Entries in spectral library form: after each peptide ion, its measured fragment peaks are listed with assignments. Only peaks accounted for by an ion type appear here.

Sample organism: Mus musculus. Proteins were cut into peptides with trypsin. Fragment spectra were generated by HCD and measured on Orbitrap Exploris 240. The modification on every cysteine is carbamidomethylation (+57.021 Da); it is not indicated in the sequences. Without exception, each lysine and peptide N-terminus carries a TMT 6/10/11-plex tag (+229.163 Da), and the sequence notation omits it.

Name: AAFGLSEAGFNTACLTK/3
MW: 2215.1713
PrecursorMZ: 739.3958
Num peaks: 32
120.0806 759 immonium F
133.0428 91 immonium C(cam)
198.0870 102 NT-H2O internal
199.0711 105 SE-H2O internal
216.0975 183 NT internal
217.0815 90 SE internal
230.1696 248 tag ion
262.1182 74 FN internal
301.2070 73 b1
372.2438 152 b2
376.2751 455 y1
477.3227 999 y2
519.3120 216 b3
576.3336 499 b4
590.4069 528 y3
661.4226 145 a5
689.4171 598 b5
750.4369 849 y4
758.4387 229 b6-H2O
776.4493 317 b6
821.4741 397 y5
877.4957 108 a7
887.4816 84 b7-H2O
905.4918 515 b7
922.5222 166 y6
976.5287 368 b8
1019.5397 66 y7-NH3
1033.5499 684 b9
1036.5647 139 y7
1152.6249 111 a10
1180.6194 168 b10
1294.6615 86 b11
Estimated confidence: 99%

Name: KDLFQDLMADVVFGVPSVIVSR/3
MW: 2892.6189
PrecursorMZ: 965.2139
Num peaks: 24
120.0804 106 immonium F
175.1185 54 y1
230.1691 102 tag ion
284.1595 46 VPS internal
351.7297 109 b2++
481.8058 59 b4++
545.8356 92 b5++
603.3481 999 b6++
659.8899 399 b7++
702.4502 51 b2
725.4100 168 b8++
757.4539 286 y7
760.9291 78 b9++
818.4418 632 b10++
856.5226 51 y8
867.9748 82 b11++
913.5432 217 y9
1060.6113 362 y10
1159.6801 208 y11
1205.6921 85 b6
1258.7495 78 y12
1373.7738 77 y13
1444.8105 69 y14
1575.8569 41 y15
Estimated confidence: 99%